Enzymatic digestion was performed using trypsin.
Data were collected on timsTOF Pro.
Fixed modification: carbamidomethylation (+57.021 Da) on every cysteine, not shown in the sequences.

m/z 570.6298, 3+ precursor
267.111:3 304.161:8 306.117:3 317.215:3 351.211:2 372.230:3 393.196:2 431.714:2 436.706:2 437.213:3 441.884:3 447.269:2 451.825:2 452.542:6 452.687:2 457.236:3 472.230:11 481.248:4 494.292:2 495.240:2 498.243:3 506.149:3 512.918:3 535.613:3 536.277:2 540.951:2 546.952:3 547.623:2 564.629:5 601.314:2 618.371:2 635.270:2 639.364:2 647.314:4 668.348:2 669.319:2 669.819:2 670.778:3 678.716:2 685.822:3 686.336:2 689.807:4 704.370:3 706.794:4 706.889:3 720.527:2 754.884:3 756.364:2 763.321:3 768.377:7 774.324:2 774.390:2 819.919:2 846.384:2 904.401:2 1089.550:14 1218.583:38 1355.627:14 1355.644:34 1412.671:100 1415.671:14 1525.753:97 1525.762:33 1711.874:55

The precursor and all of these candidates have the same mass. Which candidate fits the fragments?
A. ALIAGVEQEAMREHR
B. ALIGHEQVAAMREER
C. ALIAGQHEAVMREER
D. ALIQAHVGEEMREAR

Candidate B. b and y ions matched in the spectrum: 4 for A, 10 for B, 5 for C and 5 for D.

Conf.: high, 99%
Ion assignments: 304.16 = y2, 431.71 = y7 2+, 437.21 = int IGHE, 481.25 = y8 2+, 536.28 = y9-H2O 2+, 546.95 = y14 3+, 564.63 = parent-H2O 3+, 669.32 = y11-H2O 2+, 669.82 = y11-NH3 2+, 768.38 = b14 2+, 819.92 = y14 2+, 1089.55 = y9, 1218.58 = y10, 1355.64 = y11, 1412.67 = y12, 1525.75 = y13